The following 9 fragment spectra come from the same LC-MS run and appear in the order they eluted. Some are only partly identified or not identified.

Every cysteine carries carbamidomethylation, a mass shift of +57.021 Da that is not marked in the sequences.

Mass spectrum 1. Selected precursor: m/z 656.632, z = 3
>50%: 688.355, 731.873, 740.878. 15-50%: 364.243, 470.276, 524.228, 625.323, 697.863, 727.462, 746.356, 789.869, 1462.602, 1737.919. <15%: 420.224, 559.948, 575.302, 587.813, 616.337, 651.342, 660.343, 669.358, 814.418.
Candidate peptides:
1. SSSQSGSGPSS(+79.97)PDSVLRPR, 45%
2. SSSQSGSGPS(+79.97)SPDSVLRPR, 10%
3. SSSQSGS(+79.97)GPSSPDSVLRPR, 5%
Labelled peaks (top candidate): {"y(8) 2+": 470.28, "y(6)": 727.46, "y(15)-H3PO4 2+": 740.88, "y(14) 2+": 746.36, "y(15) 2+": 789.87}

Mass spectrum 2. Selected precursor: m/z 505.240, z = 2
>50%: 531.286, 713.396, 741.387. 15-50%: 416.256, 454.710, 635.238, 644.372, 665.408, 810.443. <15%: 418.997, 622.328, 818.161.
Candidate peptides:
1. TPS(+79.97)IDLQR, 98%
Labelled peaks: {"y(3)": 416.26, "y(7) 2+": 454.71, "y(4)": 531.29, "y(5)": 644.37, "y(6)-H3PO4": 713.40, "y(7)-H3PO4": 810.44}

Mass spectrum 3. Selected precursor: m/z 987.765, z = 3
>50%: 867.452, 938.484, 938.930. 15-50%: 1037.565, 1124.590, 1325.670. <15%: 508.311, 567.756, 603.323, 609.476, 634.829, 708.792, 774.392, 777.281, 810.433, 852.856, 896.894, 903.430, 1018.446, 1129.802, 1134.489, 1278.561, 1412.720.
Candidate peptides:
1. LTRYS(+79.97)QGDDDGSSSSGGSSVAGSQSTLFK, 55%
2. LT(+79.97)RYSQGDDDGSSSSGGSSVAGSQSTLFK, 30%
Labelled peaks (top candidate): {"y(4)": 508.31, "b(5)-H3PO4": 603.32, "y(13) 2+": 634.83, "y(7)": 810.43, "y(8)": 867.45, "b(8)-H3PO4": 903.43, "y(9)": 938.48, "b(9)-H3PO4": 1018.45, "y(10)": 1037.57, "y(11)": 1124.59, "y(14)": 1325.67, "y(15)": 1412.72}

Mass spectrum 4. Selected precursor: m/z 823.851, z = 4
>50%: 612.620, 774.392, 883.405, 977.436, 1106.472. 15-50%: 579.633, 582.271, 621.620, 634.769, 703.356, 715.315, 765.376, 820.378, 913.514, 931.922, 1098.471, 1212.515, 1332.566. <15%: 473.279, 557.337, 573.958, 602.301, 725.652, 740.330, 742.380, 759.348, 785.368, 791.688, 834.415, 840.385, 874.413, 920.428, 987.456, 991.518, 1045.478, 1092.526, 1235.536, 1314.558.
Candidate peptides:
1. KSSFNVS(+79.97)DVARPEAAGS(+79.97)PPEEGGCTEGTPAK, 30%
2. KS(+79.97)SFNVSDVARPEAAGS(+79.97)PPEEGGCTEGTPAK, 25%
3. KSS(+79.97)FNVSDVARPEAAGS(+79.97)PPEEGGCTEGTPAK, 25%
Labelled peaks (top candidate): {"y(5)": 473.28, "y(7)": 703.36, "y(14) 2+": 715.32, "b(13)-H2O 2+": 740.33, "b(15) 2+": 820.38, "b(16)-NH3 2+": 840.39, "b(17)-H3PO4 2+": 883.41, "y(9)": 920.43, "b(18)-H3PO4 2+": 931.92, "y(10)": 977.44, "b(10)-NH3": 1098.47, "y(11)": 1106.47, "y(12)": 1235.54, "y(13)-H2O": 1314.56, "y(13)": 1332.57}

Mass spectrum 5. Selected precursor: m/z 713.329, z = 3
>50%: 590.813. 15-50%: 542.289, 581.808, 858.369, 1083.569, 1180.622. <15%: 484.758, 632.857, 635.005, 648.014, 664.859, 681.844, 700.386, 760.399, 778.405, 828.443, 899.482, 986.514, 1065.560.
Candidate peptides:
1. S(+79.97)VLGPVS(+79.97)TGPPPVNKPEM(+15.99)R, 40%
2. S(+79.97)VLGPVST(+79.97)GPPPVNKPEM(+15.99)R, 10%
3. SVLGPVS(+79.97)T(+79.97)GPPPVNKPEM(+15.99)R, 5%
Labelled peaks (top candidate): {"y(8)-H2O 2+": 484.76, "y(9) 2+": 542.29, "y(10)-H2O 2+": 581.81, "y(10) 2+": 590.81, "y(8)": 986.51, "y(9)-H2O": 1065.56, "y(9)": 1083.57, "y(10)": 1180.62}

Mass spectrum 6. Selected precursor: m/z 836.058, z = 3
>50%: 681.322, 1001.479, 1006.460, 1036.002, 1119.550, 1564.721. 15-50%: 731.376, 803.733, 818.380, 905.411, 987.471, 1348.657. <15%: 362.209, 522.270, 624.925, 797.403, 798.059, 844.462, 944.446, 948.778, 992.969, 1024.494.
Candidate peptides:
1. HSLPS(+79.97)GLGLSETQITSHGFDNTK, 80%
2. HSLPSGLGLS(+79.97)ETQITSHGFDNTK, 10%
3. HS(+79.97)LPSGLGLSETQITSHGFDNTK, 10%
Labelled peaks (top candidate): {"y(3)": 362.21, "y(6)": 681.32, "b(8)-H3PO4": 731.38, "y(7)": 818.38, "b(9)-H3PO4": 844.46, "y(8)": 905.41, "y(18)-NH3 2+": 944.45, "y(19)-H3PO4 2+": 987.47, "y(9)": 1006.46, "y(20)-H3PO4 2+": 1036.00, "y(10)": 1119.55, "y(12)": 1348.66, "y(14)": 1564.72}

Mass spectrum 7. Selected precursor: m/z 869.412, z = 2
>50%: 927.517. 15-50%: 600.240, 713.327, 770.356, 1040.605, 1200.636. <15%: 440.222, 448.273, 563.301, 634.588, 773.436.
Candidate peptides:
1. AVS(+79.97)AECLGPPLDISTK, 90%
Labelled peaks: {"b(5)-H3PO4": 440.22, "y(4)": 448.27, "y(5)": 563.30, "b(6)-H3PO4": 600.24, "b(7)-H3PO4": 713.33, "b(8)-H3PO4": 770.36, "y(7)": 773.44, "y(9)": 927.52, "y(10)": 1040.61, "y(11)": 1200.64}

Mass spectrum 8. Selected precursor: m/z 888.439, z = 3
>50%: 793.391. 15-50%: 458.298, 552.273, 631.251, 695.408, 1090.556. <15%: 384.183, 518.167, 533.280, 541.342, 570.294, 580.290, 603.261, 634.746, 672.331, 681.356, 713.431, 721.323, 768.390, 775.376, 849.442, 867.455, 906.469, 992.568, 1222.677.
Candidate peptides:
1. IEIPVTPTGQSVPSS(+79.97)PSIPGT(+79.97)PTLK, 75%
2. IEIPVTPTGQSVPS(+79.97)SPSIPGT(+79.97)PTLK, 10%
Labelled peaks (top candidate): {"y(4)": 458.30, "y(5)-H3PO4": 541.34, "y(11)-H3PO4 2+": 580.29, "y(13)-H3PO4 2+": 672.33, "y(7)-H3PO4": 695.41, "y(13) 2+": 721.32, "y(7)-H2O": 775.38, "y(7)": 793.39, "y(8)": 906.47, "y(10)-H3PO4": 992.57, "y(10)": 1090.56, "b(12)": 1222.68}

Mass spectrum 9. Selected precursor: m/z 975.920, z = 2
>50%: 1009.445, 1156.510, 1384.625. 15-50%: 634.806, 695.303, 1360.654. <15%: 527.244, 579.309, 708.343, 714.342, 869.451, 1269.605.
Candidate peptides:
1. VQS(+79.97)TADIFGDEEGDLFK, 80%
2. VQST(+79.97)ADIFGDEEGDLFK, 10%
Labelled peaks (top candidate): {"y(5)": 579.31, "y(6)": 708.34, "y(9)": 1009.45, "y(10)": 1156.51, "y(11)": 1269.61, "y(12)": 1384.63}

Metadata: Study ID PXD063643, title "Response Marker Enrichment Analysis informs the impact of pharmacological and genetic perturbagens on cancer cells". Organism of origin: Homo sapiens. This study builds and validates an enrichment method, Response Marker Enrichment Analysis, for inferring the effects of drugs on cancer cells from proteomics data. In this phosphoproteomics set, three acute myeloid leukaemia cell lines (P31/FUJ, MV4-11, HL-60) were treated with cytarabine for 2, 6 or 24 hours or left as controls, in triplicate, to build compound activity marker signatures. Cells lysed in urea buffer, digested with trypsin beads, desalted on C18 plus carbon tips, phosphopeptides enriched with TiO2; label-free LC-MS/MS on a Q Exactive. Conditions of this sample: strain: MV4-11; material: acute myeloid leukaemia cell line cells; health: acute myeloid leukaemia; treatment: cytarabine; dose: 2 µM; time: 6 h; extract: phosphopeptide enrichment (TiO2). The peptides result from digestion with trypsin. The measurements were made on Q Exactive.